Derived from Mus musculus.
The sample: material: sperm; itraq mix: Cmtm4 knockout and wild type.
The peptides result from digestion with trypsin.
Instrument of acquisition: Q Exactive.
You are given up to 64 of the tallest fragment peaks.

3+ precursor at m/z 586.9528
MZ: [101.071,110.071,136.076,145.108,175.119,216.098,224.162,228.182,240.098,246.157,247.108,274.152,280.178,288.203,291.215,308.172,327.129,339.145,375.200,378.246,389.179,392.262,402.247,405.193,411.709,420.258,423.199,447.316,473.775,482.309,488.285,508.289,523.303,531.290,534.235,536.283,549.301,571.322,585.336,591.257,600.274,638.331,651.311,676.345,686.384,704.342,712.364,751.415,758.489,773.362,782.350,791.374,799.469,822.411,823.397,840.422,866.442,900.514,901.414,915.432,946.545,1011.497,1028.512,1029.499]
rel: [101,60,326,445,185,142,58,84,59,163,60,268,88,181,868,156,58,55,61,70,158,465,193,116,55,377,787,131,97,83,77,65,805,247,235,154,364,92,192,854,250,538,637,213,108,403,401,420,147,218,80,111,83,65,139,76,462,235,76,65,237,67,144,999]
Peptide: [iTRAQ4plex]-EMEGLSQQYEEK[iTRAQ4plex]
ID confidence: secure, 99%
Alternative assignments: n/a
Mods: an iTRAQ 4-plex tag on the N-terminus and an iTRAQ 4-plex tag on K12 | Calculated mass: 1757.8386 Da | Error: -1.1 ppm | Explained intensity: 42% | Bonds covered: 11 of 11 | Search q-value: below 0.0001 | From protein: Myosin-11 (Myh11, O08638) | Protein positions: 1400-1411
Annotation: 291.215 [y1]; 591.257 [b4]; 145.108 [cleaved tag]; 704.342 [b5]; 712.364 [y4]; 420.258 [y2]; 549.301 [y3]; 136.076 [Y immonium]; 274.152 [b1]; 531.290 [y3-H2O]; 534.235 [b3]; 773.362 [b6-H2O]; 676.345 [a5]; 402.247 [y2-H2O]; 246.157 [a1]; 216.098 [internal SQ]; 823.397 [y5-NH3]; 405.193 [b2]; 791.374 [b6]; 101.071 [Q immonium]; 901.414 [b7-H2O]; 840.422 [y5]; 822.411 [y5-H2O]; 411.709 [y5-H2O^2+]